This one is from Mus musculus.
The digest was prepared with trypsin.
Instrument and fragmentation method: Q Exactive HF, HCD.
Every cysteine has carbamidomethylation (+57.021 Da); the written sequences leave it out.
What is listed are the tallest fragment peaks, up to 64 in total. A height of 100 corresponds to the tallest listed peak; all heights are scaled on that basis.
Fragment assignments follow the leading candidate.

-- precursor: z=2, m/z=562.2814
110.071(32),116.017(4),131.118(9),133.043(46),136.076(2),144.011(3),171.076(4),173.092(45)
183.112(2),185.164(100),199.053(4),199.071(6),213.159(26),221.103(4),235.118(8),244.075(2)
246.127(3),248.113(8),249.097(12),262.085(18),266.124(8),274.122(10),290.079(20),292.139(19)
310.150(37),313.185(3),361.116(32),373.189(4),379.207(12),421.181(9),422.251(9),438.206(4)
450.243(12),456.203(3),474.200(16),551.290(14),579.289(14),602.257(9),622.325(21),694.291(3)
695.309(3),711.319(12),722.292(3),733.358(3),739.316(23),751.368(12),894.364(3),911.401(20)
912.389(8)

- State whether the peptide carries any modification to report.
  No, nothing to report.

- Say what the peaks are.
    185.164 a2
  133.043 immonium C(cam)
  173.092 y2
  310.150 y3
  361.116 internal CEA
  110.071 immonium H
  213.159 b2
  622.325 y6
  911.401 y8
  290.079 internal CE
  292.139 y3-H2O
  262.085 internal CE-CO
  474.200 internal LCEA
  551.290 y5
  751.368 y7
  450.243 internal ALQH
  379.207 internal LQH
  274.122 internal LC
  421.181 y4-NH3
  235.118 internal HP
  266.124 internal QH
  438.206 y4
  373.189 b3
  456.203 y8^2
  313.185 internal ALQ
  246.127 internal LC-CO
  733.358 y7-H2O

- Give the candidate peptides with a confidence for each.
  VLCEALQHPG
Certainty: very strong

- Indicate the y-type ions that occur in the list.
  y2, y3, y4, y5, y6, y7 and y8.

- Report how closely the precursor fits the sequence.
  The deviation from the calculated m/z of 562.2819 is -0.8 ppm.

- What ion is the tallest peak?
  The peak at m/z 185.164 is a2: the first 2 residues (VL), charge 1+, minus CO.

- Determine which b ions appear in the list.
  b2 and b3.